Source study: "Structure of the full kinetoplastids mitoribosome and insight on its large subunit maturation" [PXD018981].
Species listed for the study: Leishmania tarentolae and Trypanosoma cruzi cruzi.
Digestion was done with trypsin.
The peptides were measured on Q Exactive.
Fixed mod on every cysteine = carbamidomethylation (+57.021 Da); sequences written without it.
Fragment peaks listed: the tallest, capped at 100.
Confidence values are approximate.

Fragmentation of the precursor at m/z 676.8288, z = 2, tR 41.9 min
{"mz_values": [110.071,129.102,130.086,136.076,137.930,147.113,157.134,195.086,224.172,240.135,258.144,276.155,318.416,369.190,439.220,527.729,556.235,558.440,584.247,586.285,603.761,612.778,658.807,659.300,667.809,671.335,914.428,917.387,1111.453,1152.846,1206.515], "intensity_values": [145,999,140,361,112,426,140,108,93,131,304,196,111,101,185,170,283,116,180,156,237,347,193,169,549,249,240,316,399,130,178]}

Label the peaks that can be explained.
y1 +K at 147.113, y2 +E at 276.155, y3 +Y at 439.220, y4 +F at 586.285, y7 +SDE at 917.387, y8^2+ +H at 527.729, y9 +G at 1111.453, y9^2+ at 556.235, y10^2+ +L at 612.778, b8 at 914.428, y1-18 at 129.102, y1-17 at 130.086, y2-18 at 258.144, b2-18 at 224.172, int GH at 195.086, H immonium at 110.071, Y immonium at 136.076

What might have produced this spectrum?
KLGHSDEFYEK
Match confidence: 0.99

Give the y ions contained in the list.
y1, y2, y3, y4, y7, y8, y9 and y10.